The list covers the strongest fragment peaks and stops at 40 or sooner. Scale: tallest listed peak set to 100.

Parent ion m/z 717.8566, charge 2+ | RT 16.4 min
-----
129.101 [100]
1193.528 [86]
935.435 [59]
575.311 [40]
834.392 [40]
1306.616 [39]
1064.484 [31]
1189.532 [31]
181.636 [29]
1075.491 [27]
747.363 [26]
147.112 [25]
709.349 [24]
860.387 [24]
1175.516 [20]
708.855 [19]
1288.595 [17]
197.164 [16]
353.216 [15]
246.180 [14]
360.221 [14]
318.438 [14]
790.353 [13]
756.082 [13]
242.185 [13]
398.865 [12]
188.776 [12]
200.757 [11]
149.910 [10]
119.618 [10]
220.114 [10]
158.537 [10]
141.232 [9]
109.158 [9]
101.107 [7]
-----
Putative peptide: KLEETSGDSGANVK
Est. probability: 99%
Not ruled out: nothing close
Modifications: none
Formula: C58H99N17O25
Calculated monoisotopic mass: 1433.6998 Da
Precursor error: -0.8 ppm
Bonds covered: 10 of 13
Peak annotations: 101.11: a1; 129.10: y1-H2O; 147.11: y1; 242.19: b2; 246.18: y2; 353.22: b3-H2O; 360.22: y3; 575.31: y6; 708.86: parent-H2O++; 709.35: parent-NH3++; 747.36: y8; 834.39: y9; 860.39: b8; 935.44: y10; 1064.48: y11; 1075.49: b11; 1175.52: y12-H2O; 1189.53: b12; 1193.53: y12; 1288.60: b13; 1306.62: y13

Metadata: Species: Arabidopsis thaliana. Recorded for this sample: genotype: DCS2 overexpression (YFP tag); treatment: immunoprecipitation bait DCS2 (YFP tag). The sample was digested using trypsin. Instrument: Orbitrap Fusion, HCD.